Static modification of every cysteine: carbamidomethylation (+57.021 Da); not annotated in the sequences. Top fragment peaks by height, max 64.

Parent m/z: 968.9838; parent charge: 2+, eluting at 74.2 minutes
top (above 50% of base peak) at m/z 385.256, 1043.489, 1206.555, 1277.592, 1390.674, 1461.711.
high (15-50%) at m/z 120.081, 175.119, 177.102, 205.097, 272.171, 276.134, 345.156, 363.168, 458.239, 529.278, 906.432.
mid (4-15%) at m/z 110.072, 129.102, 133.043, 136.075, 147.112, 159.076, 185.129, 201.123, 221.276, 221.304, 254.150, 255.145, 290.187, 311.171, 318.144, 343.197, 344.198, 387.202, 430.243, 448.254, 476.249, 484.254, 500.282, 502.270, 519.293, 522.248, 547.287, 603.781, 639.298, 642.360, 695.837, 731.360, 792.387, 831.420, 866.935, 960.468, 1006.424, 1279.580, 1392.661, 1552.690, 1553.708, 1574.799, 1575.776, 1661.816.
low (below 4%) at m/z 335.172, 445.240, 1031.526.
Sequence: GFASLALAYHNYEDLPR
Estimated confidence: 0.99
Chemical formula: C89H129N23O26 | Explained intensity: 86% | Bonds covered: 14 of 16 | Source protein: Bile acid-CoA:amino acid N-acyltransferase (BAAT, Q14032) | Residues the ladder does not order: G1-F2, Y12-E13
Ions assigned: immonium H = 110.072, immonium F = 120.081, immonium Y = 136.075, int AS = 159.076, y1 = 175.119, a2 = 177.102, int LA = 185.129, int SL = 201.123, b2 = 205.097, y2-NH3 = 255.145, y2 = 272.171, b3 = 276.134, a4 = 335.172, int ASLA = 343.197, b4-H2O = 345.156, b4 = 363.168, y3 = 385.256, a5 = 448.254, b5-H2O = 458.239, b5 = 476.249, y4 = 500.282, a6 = 519.293, y8²⁺ = 522.248, b6-H2O = 529.278, b6 = 547.287, y9²⁺ = 603.781, y10²⁺ = 639.298, b7-H2O = 642.360, y11²⁺ = 695.837, y12²⁺ = 731.360, y6 = 792.387, y14²⁺ = 831.420, y15²⁺ = 866.935, y7 = 906.432, prec-NH3²⁺ = 960.468, b10 = 1031.526, y8 = 1043.489, y9 = 1206.555, y10 = 1277.592, y11 = 1390.674, y12 = 1461.711, y13 = 1574.799, y14 = 1661.816

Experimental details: The specimen is from Homo sapiens. The sample: material: liver tissue; method: LC-MS/MS, Q Exactive HF. Digestion protease: trypsin. Fragmentation used: HCD.